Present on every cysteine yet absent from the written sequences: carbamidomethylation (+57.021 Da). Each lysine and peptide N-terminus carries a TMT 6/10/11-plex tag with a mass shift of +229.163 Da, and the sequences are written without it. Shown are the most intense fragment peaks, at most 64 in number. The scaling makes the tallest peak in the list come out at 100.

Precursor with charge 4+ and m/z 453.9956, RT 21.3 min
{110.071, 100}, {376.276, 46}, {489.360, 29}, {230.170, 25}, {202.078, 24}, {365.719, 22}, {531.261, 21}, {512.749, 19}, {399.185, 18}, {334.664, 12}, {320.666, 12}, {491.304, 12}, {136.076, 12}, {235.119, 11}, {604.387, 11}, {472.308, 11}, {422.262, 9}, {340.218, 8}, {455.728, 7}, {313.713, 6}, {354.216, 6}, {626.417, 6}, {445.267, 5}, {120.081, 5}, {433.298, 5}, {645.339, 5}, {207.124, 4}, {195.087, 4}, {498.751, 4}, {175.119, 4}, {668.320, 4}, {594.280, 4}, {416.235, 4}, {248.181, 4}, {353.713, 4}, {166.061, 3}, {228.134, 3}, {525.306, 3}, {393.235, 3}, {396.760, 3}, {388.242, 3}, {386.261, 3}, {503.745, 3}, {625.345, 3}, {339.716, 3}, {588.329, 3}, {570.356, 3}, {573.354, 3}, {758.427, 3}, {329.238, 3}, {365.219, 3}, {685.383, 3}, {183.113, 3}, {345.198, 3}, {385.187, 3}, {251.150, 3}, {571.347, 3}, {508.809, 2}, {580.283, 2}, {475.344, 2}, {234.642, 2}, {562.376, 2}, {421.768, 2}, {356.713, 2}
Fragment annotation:
110.071	immonium H
136.076	immonium Y
228.134	internal-LN
230.170	tag ion
251.150	internal-HL
313.713	y3²⁺
334.664	b4²⁺
376.276	y1
388.242	a2
399.185	b5²⁺
416.235	b2
455.728	b6²⁺
489.360	y2
503.745	b7-H2O²⁺
508.809	y6²⁺
512.749	b7²⁺
531.261	b3
594.280	b8²⁺
626.417	y3
668.320	b4
Likeliest peptide: GEDHELNYHLK
Assignment confidence: almost certain, 99%
Chemical formula: C75[13C]8H127N19[15N]2O24; Calculated mass: 1811.9572 Da; Share of listed intensity explained: 58%; Cleavages seen: 9 of 10; Neutral mass: 1811.953 Da

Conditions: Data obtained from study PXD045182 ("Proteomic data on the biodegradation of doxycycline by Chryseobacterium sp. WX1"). Sample: Chryseobacterium sp. P567. Conditions of this sample: strain: WX1; material: cells; time: 24 h; medium: doxycycline degradation medium. Proteolysis: trypsin. Spectra from Orbitrap Exploris 480, fragmentation method HCD.